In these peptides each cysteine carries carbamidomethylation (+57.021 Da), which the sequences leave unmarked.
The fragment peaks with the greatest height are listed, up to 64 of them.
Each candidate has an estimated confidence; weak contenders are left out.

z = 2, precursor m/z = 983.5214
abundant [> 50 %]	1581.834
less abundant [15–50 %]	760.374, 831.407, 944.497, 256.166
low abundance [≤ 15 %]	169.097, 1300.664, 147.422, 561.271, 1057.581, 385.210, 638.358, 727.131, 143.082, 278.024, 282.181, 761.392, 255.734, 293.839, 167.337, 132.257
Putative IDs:
- [+43.0058]-VLEPALNELLAAQGQGSGR: 85%
Mods: carbamylation on the N-terminus
Elemental formula: C83H140N26O29
Calculated monoisotopic mass: 1965.0280 Da
Precursor error: +0.1 ppm
Share of listed intensity explained: 80%
Cleavages seen: 9 of 18
Species: Trichoplusia ni
Order taken from the database: P4-L6, N7-E8, A12-Q13, G14-R19
Peak assignments: 143.08 (b1), 169.10 (PA internal), 256.17 (b2), 282.18 (PAL internal), 385.21 (b3), 561.27 (y6), 760.37 (y8), 831.41 (y9), 944.50 (y10), 1057.58 (y11), 1300.66 (y13), 1581.83 (y16)

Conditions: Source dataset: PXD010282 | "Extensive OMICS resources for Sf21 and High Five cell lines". Species listed for the study: Spodoptera frugiperda and Trichoplusia ni. Sample conditions: strain: High Five; material: cells; extract: tryptic peptides, high pH reversed-phase prefractionated; method: MaxQuant Andromeda peak list, HCD FTMS. Protein digestion was performed with trypsin. Fragments with a clear isotope pattern were recalculated as singly charged ions.